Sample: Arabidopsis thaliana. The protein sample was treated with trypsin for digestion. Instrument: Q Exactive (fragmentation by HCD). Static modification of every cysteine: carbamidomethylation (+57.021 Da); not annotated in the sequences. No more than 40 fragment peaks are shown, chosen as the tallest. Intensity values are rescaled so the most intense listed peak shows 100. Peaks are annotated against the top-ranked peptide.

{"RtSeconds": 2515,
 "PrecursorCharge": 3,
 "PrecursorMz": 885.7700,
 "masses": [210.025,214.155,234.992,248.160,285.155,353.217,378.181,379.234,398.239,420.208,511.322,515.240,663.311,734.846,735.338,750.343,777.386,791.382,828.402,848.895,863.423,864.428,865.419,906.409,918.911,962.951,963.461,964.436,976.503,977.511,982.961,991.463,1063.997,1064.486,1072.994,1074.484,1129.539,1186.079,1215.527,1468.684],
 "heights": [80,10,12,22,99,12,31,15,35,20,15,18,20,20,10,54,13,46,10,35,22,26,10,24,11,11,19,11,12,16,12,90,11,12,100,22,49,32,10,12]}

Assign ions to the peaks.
{"y3 +CAK": 378.181, "y4 +H": 515.240, "y10": 1215.527, "y12 +PR": 1468.684, "y12++": 734.846, "y13++ +L": 791.382, "y14++ +D": 848.895, "y15++ +D": 906.409, "y16++ +L": 962.951, "y17++ +G": 991.463, "y18++ +Y": 1072.994, "y19++ +L": 1129.539, "y20++ +L": 1186.079, "b3 +GVQ": 285.155, "b4 +L": 398.239, "b5 +L": 511.322, "y17-NH3++": 982.961, "y18-H2O++": 1063.997, "y18-NH3++": 1064.486, "y16++ M+1": 963.461}

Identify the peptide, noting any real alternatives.
  GVQLLYGLDDLPRPSQMEQHCAK (99%)

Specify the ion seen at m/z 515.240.
The identity of the m/z 515.240 peak is y4: the last 4 residues (HCAK), charge 1+.